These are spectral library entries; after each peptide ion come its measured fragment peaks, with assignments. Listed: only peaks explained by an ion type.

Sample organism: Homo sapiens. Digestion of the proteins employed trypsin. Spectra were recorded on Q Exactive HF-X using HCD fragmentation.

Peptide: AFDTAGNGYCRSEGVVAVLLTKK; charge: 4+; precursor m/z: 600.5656
Mz: 171.112 intensity: 0.154 ann: internal VA;
Mz: 173.091 intensity: 0.096 ann: internal TA;
Mz: 189.086 intensity: 0.171 ann: internal DT-CO;
Mz: 191.117 intensity: 1.000 ann: a2;
Mz: 199.071 intensity: 0.181 ann: internal DT-H2O;
Mz: 199.180 intensity: 0.199 ann: internal LL-CO;
Mz: 215.139 intensity: 0.071 ann: internal LT;
Mz: 217.080 intensity: 0.151 ann: internal DT;
Mz: 219.112 intensity: 0.298 ann: b2;
Mz: 227.174 intensity: 0.115 ann: internal LL;
Mz: 230.149 intensity: 0.080 ann: internal TK;
Mz: 263.102 intensity: 0.083 ann: internal FD;
Mz: 275.206 intensity: 0.072 ann: y2;
Mz: 334.139 intensity: 0.106 ann: b3;
Mz: 376.253 intensity: 0.084 ann: y3;
Mz: 436.301 intensity: 0.090 ann: y8^2;
Mz: 456.314 intensity: 0.095 ann: internal LLTK;
Mz: 489.335 intensity: 0.105 ann: y4;
Mz: 602.423 intensity: 0.178 ann: y5;
Mz: 689.364 intensity: 0.067 ann: y20^3;
Mz: 701.485 intensity: 0.134 ann: y6;
Mz: 751.926 intensity: 0.103 ann: y14^2;
Mz: 772.523 intensity: 0.241 ann: y7;
Mz: 833.457 intensity: 0.056 ann: y15^2;
Mz: 861.980 intensity: 0.147 ann: y16^2;
Mz: 871.588 intensity: 0.104 ann: y8;
Mz: 918.997 intensity: 0.083 ann: y17^2;
Mz: 939.000 intensity: 0.068 ann: y18-NH3^2;
Mz: 947.521 intensity: 0.282 ann: y18^2;
Mz: 974.510 intensity: 0.060 ann: y19-NH3^2;
Mz: 983.036 intensity: 0.185 ann: y19^2
Confidence in the match: 0.99